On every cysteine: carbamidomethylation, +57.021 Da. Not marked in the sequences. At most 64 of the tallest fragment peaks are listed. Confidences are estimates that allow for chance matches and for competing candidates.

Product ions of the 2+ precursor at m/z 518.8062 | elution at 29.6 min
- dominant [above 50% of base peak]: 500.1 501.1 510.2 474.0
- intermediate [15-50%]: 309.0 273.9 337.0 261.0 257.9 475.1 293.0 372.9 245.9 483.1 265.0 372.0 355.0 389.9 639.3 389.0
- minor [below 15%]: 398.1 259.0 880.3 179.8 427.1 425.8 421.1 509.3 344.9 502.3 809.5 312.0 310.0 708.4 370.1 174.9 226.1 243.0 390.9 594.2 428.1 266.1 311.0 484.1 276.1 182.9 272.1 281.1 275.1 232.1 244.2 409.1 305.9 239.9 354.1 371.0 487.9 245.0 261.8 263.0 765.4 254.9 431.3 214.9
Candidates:
#1 RAGLPVNGPR: secure
Formula: C44H77N17O12
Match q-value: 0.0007
Source protein: 3-dehydroquinate synthase (aroB, Q8X824)
Species: Escherichia coli
Identified fragments:
ion	m/z
y1	174.9
y2-NH3	254.9
y2	272.1
y3-NH3	312.0
a4	370.1
b4	398.1
b6	594.2
y6	639.3
b7	708.4
b8	765.4
y8	809.5
y9	880.3

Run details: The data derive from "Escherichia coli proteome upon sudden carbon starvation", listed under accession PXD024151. The sample was obtained from Escherichia coli. The sample: material: cells. The protein sample was treated with trypsin for digestion. The spectra come from LTQ Orbitrap Elite, and fragmentation was by CID. Fragment m/z values are accurate only to about 0.5.